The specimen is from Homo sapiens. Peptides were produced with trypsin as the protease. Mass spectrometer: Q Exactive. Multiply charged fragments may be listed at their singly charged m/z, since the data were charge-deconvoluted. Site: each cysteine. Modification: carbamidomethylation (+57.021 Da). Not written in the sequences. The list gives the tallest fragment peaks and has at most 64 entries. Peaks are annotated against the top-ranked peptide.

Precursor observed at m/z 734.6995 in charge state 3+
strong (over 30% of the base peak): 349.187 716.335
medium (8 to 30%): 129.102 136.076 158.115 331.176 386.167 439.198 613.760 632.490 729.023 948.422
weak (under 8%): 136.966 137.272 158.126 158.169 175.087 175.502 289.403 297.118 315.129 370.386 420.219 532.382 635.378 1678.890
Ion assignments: 635.378: y5, 439.198: b8++, 948.422: b9, 613.760: b11++, 129.102: y1-H2O, 729.023: prec-NH3+++, 136.076: Y immonium
Ranking:
#1 NTHATTHNAYDLEVIDIFK: 0.60